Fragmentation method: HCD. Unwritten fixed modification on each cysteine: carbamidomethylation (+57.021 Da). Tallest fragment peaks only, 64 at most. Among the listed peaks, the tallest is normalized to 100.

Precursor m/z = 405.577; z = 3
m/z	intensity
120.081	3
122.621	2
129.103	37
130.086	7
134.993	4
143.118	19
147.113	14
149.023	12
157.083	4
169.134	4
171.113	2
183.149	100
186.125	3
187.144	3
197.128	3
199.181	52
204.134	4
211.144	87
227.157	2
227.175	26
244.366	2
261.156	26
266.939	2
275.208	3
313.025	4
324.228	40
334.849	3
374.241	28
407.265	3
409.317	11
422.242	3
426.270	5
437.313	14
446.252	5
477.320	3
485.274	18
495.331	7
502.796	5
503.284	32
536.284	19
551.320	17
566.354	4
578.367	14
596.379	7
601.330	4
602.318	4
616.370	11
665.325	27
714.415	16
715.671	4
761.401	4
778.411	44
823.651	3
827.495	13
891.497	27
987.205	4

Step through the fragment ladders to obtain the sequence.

Given a precursor m/z of 405.577 and a charge of 3+, the neutral mass equals 1213.709 Da.

y ladder, starting at 19.018 for water plus a proton, read from the C-terminus:
y1 147.113: +128.095 = K
y2 275.208: +128.095 = K
y3 422.242: +147.034 = M(+15.99)
y4 536.284: +114.042 = N
y5 665.325: +129.041 = E
y6 778.411: +113.086 = L/I
y7 891.497: +113.086 = L/I
How far from the last y ion to MH+? 323.22 = an unresolved gap

In the b series, reading runs from the N-terminus and begins at a proton (1.007):
b2 211.144: +210.137 = a mass that would fit L/I + P
b3 324.228: +113.084 = L/I
b4 437.313: +113.085 = L/I

From these steps alone: [gap 210.137]LLLENM[Oxidation]KK. L is written for L/I.

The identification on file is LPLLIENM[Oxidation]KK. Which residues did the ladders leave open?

LP accounts for the 210.137 gap (calc. 210.137).
Total: 1213.710 Da calculated, 1213.709 Da from the precursor.

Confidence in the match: 99%
Fragment matches:
129.103 → y1-H2O
130.086 → y1-NH3
147.113 → y1
183.149 → a2
199.181 → internal-LL-CO
211.144 → b2
227.175 → internal-LL
275.208 → y2
324.228 → b3
409.317 → a4
422.242 → y3
437.313 → b4
446.252 → y7 2+
502.796 → y8 2+
536.284 → y4
551.320 → y9 2+
566.354 → internal-PLLIE
601.330 → y5-CH4SO
665.325 → y5
714.415 → y6-CH4SO
778.411 → y6
827.495 → y7-CH4SO
891.497 → y7